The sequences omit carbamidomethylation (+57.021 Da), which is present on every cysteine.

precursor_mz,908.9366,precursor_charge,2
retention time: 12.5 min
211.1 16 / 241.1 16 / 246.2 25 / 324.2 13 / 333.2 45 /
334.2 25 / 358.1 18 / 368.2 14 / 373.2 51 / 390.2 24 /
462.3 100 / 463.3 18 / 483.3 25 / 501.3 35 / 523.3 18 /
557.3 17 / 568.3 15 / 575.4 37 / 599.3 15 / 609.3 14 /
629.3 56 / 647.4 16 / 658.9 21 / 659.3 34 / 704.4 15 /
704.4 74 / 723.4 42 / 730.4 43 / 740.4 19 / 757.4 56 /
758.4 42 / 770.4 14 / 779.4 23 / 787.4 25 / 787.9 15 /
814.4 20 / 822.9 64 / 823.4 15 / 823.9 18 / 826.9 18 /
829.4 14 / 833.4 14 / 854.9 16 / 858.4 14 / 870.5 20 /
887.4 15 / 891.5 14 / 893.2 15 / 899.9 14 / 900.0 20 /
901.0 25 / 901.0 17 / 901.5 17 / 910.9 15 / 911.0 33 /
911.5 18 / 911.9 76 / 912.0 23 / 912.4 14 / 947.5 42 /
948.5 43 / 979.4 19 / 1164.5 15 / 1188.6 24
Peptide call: TAAEQQQLNEEIESAR
Confidence in the match: 99%
Modifications: none
Matched intensity: 48%
Bond coverage: 14 of 15
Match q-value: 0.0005
Taxon: Saccharomyces cerevisiae
Precursor neutral mass: 1815.859 Da
Peptide ends: one end was not made by the enzyme
Order not fixed by the main ion series: A15-R16
Annotation: 246.2 = y2, 333.2 = y3, 373.2 = b4, 462.3 = y4, 463.3 = y4 13C, 483.3 = b5-H2O, 501.3 = b5, 557.3 = y5-H2O, 575.4 = y5, 629.3 = b6, 659.3 = y11++, 704.4 = y6, 740.4 = b7-NH3, 757.4 = b7, 787.4 = y13++, 822.9 = y14++, 833.4 = y7, 858.4 = y15++, 870.5 = b8, 900.0 = prec-H2O++, 947.5 = y8, 1188.6 = y10

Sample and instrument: Material from Saccharomyces cerevisiae was analysed. Sample details: strain: BY4741; material: isolated vacuoles; genotype: vps35 deletion; time: stationary phase. The protease used was trypsin. Low-resolution MS/MS; allow 0.5 m/z on fragment masses.